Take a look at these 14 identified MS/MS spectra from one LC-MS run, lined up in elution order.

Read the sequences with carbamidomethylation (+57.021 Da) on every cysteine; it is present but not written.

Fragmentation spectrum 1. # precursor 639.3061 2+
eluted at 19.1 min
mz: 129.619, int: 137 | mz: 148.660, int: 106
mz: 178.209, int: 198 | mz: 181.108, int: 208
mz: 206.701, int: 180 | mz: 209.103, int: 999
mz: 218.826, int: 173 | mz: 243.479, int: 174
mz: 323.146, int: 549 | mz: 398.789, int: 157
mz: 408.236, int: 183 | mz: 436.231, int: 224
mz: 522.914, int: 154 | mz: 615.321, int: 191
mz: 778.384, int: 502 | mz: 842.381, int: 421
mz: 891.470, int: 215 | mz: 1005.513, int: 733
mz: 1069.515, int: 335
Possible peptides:
1. AHNIYGTQM(+15.99)AR [90%]
Protein: Candidate alpha-glycosidase Glycoside hydrolase family 31 (Fjoh_2746, A5FGA0)
Measured neutral mass: 1276.598 Da
Marked peaks: 209.103 b2 | 1005.513 y9-CH4SO | 323.146 b3 | 778.384 y7-CH4SO | 842.381 y7 | 1069.515 y9 | 436.231 b4 | 891.470 y8-CH4SO | 181.108 a2 | 615.321 y6-CH4SO | 408.236 a4

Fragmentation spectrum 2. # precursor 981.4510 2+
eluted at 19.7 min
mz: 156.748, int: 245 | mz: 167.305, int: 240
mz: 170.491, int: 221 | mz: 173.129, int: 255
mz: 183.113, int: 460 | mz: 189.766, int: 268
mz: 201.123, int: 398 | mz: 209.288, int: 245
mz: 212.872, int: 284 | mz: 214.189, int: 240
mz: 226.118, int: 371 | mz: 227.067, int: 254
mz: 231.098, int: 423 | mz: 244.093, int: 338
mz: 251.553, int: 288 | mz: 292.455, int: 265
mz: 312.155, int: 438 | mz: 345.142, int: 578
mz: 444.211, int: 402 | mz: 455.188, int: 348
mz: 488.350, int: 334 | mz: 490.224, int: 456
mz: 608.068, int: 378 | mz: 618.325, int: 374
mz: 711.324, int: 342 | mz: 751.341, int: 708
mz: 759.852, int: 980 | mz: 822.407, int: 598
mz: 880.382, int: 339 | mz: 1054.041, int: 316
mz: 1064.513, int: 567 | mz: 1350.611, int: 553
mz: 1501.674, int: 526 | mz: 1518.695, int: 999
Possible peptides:
1. VTENPAGNDNQGFKDNNK [90%]
Measured neutral mass: 1960.887 Da
Marked peaks: 1518.695 y14 | 759.852 y14^2 | 751.341 y14-NH3^2 | 822.407 y7 | 345.142 internal TEN | 1064.513 y9 | 1350.611 y12 | 1501.674 y14-NH3 | 183.113 b2-H2O | 490.224 y4 | 312.155 b3-H2O | 231.098 internal TE | 444.211 b4 | 201.123 b2 | 618.325 y5 | 226.118 internal PAG | 455.188 internal PAGND | 711.324 y13^2 | 880.382 b9-H2O | 244.093 internal EN | 173.129 a2

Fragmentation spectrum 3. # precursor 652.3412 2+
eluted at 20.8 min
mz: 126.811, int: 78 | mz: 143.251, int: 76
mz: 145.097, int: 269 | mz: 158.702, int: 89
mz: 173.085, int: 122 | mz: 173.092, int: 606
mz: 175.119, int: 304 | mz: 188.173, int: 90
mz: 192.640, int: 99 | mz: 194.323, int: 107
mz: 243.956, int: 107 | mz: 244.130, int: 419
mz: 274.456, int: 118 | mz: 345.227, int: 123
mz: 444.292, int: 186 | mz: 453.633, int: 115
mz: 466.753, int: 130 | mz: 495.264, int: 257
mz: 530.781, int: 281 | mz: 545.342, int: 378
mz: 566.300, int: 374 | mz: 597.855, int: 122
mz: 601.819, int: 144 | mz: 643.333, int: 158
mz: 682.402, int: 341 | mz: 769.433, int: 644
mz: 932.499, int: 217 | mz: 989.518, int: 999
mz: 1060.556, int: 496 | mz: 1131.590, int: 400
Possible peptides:
1. TAAAGYSHTVAVR [99%]
Protein: Regulator of chromosome condensation, RCC1 (Fjoh_1189, A5FKP6)
Measured neutral mass: 1302.668 Da
Marked peaks: 989.518 y9 | 769.433 y7 | 173.092 b2 | 1060.556 y10 | 244.130 b3 | 1131.590 y11 | 545.342 y5 | 566.300 y11^2 | 682.402 y6 | 175.119 y1 | 530.781 y10^2 | 145.097 a2 | 495.264 y9^2 | 932.499 y8 | 444.292 y4 | 643.333 p-H2O^2 | 601.819 y12^2 | 466.753 y8^2 | 345.227 y3

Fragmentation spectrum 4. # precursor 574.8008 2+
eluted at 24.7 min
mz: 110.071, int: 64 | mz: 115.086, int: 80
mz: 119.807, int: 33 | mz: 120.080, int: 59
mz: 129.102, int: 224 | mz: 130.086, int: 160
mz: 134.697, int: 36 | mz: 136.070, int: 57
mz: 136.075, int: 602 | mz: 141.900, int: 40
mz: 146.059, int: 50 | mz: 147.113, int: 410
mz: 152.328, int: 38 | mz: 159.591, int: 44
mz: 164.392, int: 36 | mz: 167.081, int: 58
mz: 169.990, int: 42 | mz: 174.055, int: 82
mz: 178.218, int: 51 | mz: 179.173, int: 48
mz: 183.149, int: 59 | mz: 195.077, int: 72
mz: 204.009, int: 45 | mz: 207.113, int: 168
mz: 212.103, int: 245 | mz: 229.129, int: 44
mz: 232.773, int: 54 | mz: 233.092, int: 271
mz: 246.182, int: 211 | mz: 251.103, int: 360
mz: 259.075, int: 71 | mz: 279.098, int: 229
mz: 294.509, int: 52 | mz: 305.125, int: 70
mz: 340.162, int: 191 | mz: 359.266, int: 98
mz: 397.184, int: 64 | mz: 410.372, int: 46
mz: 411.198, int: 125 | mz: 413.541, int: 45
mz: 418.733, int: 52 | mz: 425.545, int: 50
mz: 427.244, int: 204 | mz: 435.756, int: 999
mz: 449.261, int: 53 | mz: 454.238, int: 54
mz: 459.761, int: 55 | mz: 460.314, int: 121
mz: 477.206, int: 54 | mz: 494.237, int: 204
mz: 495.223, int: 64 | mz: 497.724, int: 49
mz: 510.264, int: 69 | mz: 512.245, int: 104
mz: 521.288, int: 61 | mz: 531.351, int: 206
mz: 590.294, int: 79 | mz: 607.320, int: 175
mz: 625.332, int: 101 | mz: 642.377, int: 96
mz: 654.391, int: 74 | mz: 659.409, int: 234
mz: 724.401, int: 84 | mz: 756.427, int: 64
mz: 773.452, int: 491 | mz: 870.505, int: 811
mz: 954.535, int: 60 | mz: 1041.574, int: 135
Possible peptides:
1. YDPNQATIVK [99%]
Protein: Candidate beta-1,3-glucanase Glycoside hydrolase family 16 (Fjoh_4177, A5FC91)
Measured neutral mass: 1147.587 Da
Marked peaks: 435.756 y8^2 | 870.505 y8 | 136.075 Imm-Y | 773.452 y7 | 147.113 y1 | 251.103 a2 | 212.103 internal PN | 659.409 y6 | 279.098 b2 | 129.102 y1-H2O | 246.182 y2 | 531.351 y5 | 427.244 y8-NH3^2 | 340.162 internal PNQ | 130.086 y1-NH3 | 411.198 internal PNQA | 460.314 y4 | 512.245 internal PNQAT | 625.332 internal PNQATI | 359.266 y3 | 642.377 y6-NH3 | 756.427 y7-NH3

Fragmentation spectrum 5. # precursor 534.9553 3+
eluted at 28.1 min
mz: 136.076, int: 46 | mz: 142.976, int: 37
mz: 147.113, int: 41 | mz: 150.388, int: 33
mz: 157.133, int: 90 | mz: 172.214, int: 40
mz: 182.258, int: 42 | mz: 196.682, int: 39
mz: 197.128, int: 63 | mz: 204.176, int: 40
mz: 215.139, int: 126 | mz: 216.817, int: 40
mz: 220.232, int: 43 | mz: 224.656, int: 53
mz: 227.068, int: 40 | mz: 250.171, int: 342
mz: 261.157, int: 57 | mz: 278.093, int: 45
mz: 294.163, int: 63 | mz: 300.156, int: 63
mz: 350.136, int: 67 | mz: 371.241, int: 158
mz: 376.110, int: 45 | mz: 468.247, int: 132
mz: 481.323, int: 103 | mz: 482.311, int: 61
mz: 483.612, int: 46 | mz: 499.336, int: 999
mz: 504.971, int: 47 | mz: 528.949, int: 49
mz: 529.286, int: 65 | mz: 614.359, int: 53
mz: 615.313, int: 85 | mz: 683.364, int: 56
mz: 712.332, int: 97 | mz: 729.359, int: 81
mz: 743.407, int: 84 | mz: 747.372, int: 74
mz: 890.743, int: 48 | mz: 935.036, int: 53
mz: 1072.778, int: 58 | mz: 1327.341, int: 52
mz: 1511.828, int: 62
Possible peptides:
1. ELKDFNLEDPRVK [90%]
Protein: Peptidoglycan peptidase (Fjoh_3515, A5FE39)
Measured neutral mass: 1601.844 Da
Marked peaks: 499.336 y4 | 250.171 y4^2 | 468.247 b4-H2O | 215.139 a2 | 481.323 y4-H2O | 615.313 b5-H2O | 743.407 y6 | 729.359 b6-H2O | 747.372 b6 | 529.286 p-NH3^3 | 482.311 y4-NH3 | 614.359 y5 | 528.949 p-H2O^3 | 147.113 y1

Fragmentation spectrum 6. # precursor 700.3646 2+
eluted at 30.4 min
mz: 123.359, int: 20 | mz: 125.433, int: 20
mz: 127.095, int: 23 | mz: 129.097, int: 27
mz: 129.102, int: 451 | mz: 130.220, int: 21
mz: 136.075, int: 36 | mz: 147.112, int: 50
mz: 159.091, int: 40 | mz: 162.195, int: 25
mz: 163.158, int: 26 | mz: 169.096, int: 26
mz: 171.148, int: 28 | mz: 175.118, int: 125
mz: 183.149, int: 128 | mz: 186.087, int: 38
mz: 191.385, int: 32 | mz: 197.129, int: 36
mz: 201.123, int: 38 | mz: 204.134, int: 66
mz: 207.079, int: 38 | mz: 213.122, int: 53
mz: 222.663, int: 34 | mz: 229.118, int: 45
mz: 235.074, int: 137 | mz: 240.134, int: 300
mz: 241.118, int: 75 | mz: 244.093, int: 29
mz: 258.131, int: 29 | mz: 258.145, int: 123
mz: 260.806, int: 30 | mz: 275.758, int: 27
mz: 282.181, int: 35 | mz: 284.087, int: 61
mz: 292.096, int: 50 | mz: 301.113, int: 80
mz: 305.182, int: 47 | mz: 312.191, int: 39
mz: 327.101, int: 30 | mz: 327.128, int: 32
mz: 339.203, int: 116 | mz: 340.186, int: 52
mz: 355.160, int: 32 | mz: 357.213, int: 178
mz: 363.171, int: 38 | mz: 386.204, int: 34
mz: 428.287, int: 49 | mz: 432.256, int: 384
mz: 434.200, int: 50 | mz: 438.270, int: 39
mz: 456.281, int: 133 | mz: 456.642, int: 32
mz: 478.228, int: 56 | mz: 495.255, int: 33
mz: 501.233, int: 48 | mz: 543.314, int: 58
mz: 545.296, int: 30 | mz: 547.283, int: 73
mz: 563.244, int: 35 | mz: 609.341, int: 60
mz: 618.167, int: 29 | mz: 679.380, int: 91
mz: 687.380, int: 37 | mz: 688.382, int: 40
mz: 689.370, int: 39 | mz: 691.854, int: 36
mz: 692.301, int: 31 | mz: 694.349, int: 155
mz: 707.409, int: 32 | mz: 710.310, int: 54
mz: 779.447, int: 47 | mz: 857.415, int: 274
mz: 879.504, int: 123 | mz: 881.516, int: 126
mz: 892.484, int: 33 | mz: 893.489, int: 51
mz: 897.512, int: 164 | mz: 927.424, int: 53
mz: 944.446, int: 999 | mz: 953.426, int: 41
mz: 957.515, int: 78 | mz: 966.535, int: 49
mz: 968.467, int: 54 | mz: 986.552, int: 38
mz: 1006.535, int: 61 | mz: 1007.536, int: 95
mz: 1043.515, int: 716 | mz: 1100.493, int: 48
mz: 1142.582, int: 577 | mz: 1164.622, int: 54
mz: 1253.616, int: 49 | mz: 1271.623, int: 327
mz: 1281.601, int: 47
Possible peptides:
1. KEVVSYFDGSLR [99%]
Protein: YD repeat protein (Fjoh_0606, A5FMC0)
Measured neutral mass: 1398.715 Da
Marked peaks: 944.446 y8 | 1043.515 y9 | 1142.582 y10 | 432.256 y4 | 1271.623 y11 | 240.134 b2-H2O | 857.415 y7 | 357.213 b3 | 694.349 y6 | 456.281 b4 | 175.118 y1 | 258.145 b2 | 339.203 b3-H2O | 241.118 b2-NH3 | 547.283 y5 | 543.314 b5 | 968.467 b8 | 927.424 y8-NH3 | 340.186 b3-NH3 | 428.287 a4 | 1253.616 y11-H2O | 229.118 internal EV | 438.270 b4-H2O | 201.123 internal SL | 691.854 p-NH3^2 | 136.075 Imm-Y

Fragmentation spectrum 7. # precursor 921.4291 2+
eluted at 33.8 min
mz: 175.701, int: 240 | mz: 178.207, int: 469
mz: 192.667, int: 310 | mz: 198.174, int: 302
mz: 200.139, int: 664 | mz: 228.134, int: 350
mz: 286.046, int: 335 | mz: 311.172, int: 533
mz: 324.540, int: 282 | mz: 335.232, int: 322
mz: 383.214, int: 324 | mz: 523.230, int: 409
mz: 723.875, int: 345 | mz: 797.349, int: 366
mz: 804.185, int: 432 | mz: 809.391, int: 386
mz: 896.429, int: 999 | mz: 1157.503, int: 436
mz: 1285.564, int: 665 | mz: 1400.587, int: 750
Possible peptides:
1. NITIDQCTPYISCTR [90%]
Protein: PKD domain containing protein (Fjoh_0604, A5FMD4)
Measured neutral mass: 1840.844 Da
Marked peaks: 896.429 y7 | 1400.587 y11 | 1285.564 y10 | 200.139 a2 | 311.172 b3-H2O | 1157.503 y9 | 523.230 y4 | 228.134 b2

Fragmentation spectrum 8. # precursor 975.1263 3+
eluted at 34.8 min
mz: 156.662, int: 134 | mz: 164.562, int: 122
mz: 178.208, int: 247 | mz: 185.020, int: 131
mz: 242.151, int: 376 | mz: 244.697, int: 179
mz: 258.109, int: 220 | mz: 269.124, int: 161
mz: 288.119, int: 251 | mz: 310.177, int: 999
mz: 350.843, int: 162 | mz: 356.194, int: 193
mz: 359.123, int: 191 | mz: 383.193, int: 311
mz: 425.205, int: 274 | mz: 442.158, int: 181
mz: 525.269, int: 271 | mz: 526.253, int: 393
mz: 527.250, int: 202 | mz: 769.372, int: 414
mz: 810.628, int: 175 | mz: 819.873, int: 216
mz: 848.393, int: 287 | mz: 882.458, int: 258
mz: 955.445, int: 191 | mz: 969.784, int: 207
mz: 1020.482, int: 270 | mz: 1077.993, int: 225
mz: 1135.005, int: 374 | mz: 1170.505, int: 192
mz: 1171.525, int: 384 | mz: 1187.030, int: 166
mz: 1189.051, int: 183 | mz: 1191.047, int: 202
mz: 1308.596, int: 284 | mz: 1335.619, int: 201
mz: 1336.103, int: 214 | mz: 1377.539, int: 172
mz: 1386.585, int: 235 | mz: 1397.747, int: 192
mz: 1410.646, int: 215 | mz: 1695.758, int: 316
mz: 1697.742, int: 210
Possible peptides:
1. AAIGETIDNETLGGATTHCEISGVTDYK [90%]
Protein: Propionyl-CoA carboxylase (Fjoh_2546, A5FGV0)
Measured neutral mass: 2922.357 Da
Marked peaks: 310.177 y2 | 769.372 y7 | 526.253 y4 | 1171.525 y10 | 242.151 internal AIG | 1695.758 y16 | 848.393 y16^2 | 1308.596 y11 | 425.205 y3 | 525.269 b6-H2O | 882.458 y8 | 288.119 internal GET | 1077.993 b21^2 | 819.873 y15^2 | 1191.047 y22^2 | 955.445 y18^2

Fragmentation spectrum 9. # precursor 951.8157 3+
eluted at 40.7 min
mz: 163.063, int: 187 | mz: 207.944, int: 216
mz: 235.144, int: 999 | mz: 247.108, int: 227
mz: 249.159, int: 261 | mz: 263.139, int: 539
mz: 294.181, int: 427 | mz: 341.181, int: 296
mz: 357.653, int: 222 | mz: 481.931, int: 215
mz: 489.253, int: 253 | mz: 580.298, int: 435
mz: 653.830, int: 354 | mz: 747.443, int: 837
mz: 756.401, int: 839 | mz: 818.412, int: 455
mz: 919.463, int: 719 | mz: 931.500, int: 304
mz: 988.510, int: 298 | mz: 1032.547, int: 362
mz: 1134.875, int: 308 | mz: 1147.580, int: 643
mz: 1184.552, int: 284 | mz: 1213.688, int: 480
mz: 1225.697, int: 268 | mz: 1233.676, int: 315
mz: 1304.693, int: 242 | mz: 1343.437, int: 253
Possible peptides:
1. TIHHSLELGGNFLDTADLYGPLANER [90%]
Protein: Aldo/keto reductase (Fjoh_2325, A5FHG7)
Measured neutral mass: 2852.425 Da
Marked peaks: 756.401 y7 | 919.463 y8 | 1147.580 y10 | 818.412 b7 | 580.298 b11^2 | 1032.547 y9 | 653.830 b12^2 | 931.500 b8 | 988.510 b9 | 489.253 b4

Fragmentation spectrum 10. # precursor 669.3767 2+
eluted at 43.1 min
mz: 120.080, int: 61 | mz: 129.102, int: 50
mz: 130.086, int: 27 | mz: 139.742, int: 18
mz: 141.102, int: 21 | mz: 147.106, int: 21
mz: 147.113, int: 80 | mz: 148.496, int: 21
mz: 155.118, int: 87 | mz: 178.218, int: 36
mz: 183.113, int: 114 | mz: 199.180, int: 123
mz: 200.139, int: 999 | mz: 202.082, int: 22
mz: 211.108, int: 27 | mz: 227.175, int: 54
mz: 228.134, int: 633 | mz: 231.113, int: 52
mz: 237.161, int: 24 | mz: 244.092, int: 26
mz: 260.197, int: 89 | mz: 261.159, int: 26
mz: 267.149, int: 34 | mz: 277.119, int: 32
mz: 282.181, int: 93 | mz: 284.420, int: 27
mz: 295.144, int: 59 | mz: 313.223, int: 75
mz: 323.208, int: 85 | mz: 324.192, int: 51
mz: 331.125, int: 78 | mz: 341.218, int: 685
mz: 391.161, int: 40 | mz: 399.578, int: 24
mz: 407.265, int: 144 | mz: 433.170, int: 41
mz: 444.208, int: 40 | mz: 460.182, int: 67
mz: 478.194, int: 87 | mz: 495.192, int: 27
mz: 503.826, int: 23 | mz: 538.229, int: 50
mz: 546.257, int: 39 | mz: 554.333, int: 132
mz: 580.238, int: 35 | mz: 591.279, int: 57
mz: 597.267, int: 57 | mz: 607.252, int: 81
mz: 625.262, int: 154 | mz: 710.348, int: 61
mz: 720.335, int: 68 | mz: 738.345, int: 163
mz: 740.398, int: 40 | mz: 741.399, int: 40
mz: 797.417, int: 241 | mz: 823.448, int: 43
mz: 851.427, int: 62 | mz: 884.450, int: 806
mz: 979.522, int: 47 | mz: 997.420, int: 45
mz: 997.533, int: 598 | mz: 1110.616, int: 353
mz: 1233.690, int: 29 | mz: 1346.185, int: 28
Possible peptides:
1. NLLISGGEFFIK [99%]
Protein: Hypothetical lipoprotein (Fjoh_1273, A5FKG4)
Measured neutral mass: 1336.739 Da
Marked peaks: 200.139 a2 | 884.450 y8 | 341.218 b3 | 228.134 b2 | 997.533 y9 | 1110.616 y10 | 797.417 y7 | 407.265 y3 | 554.333 y4 | 199.180 internal LL-CO | 260.197 y2 | 323.208 b3-H2O | 147.113 y1 | 331.125 internal SGGE | 313.223 a3 | 120.080 Imm-F | 295.144 internal FF | 227.175 internal LL | 324.192 b3-NH3 | 129.102 y1-H2O | 979.522 y9-H2O | 391.161 internal GGEF | 740.398 y6 | 267.149 internal FF-CO | 277.119 internal EF | 211.108 b2-NH3 | 130.086 y1-NH3 | 244.092 internal GGE | 261.159 internal FI | 202.082 internal SGG

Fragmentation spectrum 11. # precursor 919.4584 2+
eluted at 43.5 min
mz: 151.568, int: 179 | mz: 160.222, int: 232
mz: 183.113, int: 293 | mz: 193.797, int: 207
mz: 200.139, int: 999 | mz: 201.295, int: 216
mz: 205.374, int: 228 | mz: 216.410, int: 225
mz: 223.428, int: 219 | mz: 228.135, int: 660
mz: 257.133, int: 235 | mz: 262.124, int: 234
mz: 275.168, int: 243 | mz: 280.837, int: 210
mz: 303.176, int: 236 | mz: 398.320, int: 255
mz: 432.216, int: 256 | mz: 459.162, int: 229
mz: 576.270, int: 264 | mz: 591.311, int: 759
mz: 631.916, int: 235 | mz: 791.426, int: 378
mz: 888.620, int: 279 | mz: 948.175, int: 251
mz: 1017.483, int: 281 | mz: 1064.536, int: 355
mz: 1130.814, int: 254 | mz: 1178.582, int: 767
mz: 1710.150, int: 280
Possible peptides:
1. NLGDFINSWSITNTQK [90%]
Protein: Uncharacterized protein (Fjoh_2067, A5FI73)
Measured neutral mass: 1836.902 Da
Marked peaks: 200.139 a2 | 1178.582 y10 | 591.311 y5 | 228.135 b2 | 791.426 y7 | 1064.536 y9

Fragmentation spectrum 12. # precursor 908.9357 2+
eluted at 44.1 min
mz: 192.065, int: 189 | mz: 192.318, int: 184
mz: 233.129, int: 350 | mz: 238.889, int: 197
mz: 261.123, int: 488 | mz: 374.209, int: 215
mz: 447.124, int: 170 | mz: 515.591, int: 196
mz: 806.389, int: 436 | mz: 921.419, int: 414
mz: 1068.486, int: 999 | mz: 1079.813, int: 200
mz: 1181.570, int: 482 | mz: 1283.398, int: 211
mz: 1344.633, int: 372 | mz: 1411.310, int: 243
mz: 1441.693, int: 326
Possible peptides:
1. IDFPYLFDETQETAK [90%]
Protein: Alkyl hydroperoxide reductase/ Thiol specific antioxidant/ Mal allergen (Fjoh_2194, A5FHU9)
Measured neutral mass: 1815.857 Da
Marked peaks: 1068.486 y9 | 261.123 internal PY | 1181.570 y10 | 806.389 y7 | 921.419 y8 | 1344.633 y11 | 233.129 internal PY-CO | 1441.693 y12 | 374.209 internal PYL

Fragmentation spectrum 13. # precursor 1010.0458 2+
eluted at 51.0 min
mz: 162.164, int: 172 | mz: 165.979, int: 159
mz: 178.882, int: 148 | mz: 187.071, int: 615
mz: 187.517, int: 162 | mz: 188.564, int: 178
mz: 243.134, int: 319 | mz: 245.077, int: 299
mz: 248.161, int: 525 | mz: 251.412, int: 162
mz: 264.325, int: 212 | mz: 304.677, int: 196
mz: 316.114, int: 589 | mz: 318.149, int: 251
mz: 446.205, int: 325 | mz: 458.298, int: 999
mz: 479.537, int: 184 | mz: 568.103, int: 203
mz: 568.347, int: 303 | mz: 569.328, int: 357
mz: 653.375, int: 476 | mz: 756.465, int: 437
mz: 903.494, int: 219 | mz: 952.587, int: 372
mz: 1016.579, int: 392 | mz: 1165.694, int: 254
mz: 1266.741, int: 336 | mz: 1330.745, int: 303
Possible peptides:
1. ADELFLTNVIM(+15.99)GIQPITK [90%]
Protein: branched-chain-amino-acid transaminase (Fjoh_0141, A5FNP0)
Measured neutral mass: 2018.077 Da
Marked peaks: 458.298 y4 | 187.071 b2 | 316.114 b3 | 248.161 y2 | 756.465 y7 | 1016.579 y9 | 952.587 y9-CH4SO | 569.328 y5-NH3 | 1266.741 y12-CH4SO | 446.205 internal M(+15.99)GIQ | 243.134 internal EL | 568.347 y5-H2O | 1330.745 y12 | 245.077 internal DE | 1165.694 y11-CH4SO | 318.149 internal IM(+15.99)G | 903.494 y8

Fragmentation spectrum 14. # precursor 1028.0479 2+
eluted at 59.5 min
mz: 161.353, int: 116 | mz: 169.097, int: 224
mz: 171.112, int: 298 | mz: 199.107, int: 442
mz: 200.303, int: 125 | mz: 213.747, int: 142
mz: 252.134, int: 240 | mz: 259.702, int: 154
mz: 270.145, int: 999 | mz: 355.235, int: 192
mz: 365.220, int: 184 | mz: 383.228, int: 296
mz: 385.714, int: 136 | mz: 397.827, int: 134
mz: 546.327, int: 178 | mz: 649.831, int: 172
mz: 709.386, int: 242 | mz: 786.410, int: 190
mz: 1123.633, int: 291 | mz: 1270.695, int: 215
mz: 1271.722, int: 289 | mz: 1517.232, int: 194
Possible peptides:
1. TPAITDWFSTLLYNALTK [90%]
Protein: Candidate beta-mannanase Glycoside hydrolase family 26 (Fjoh_4957, A5FA15)
Measured neutral mass: 2054.081 Da
Marked peaks: 270.145 b3 | 199.107 b2 | 171.112 a2 | 383.228 b4 | 1123.633 y10 | 709.386 y6 | 252.134 b3-H2O | 169.097 internal PA | 1270.695 y11 | 355.235 a4 | 786.410 y13^2 | 365.220 b4-H2O | 546.327 y5

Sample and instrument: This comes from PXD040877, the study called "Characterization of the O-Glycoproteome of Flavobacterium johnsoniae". Taxonomy: Flavobacterium johnsoniae UW101. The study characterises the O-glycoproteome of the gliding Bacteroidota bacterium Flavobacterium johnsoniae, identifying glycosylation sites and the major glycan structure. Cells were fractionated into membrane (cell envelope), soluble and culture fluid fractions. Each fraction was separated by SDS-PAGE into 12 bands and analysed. Sample details: strain: UW101; extract: SDS-PAGE gel bands, trypsin digest. The peptides come from proteins digested with trypsin. Instrument for these spectra: Orbitrap Fusion Lumos.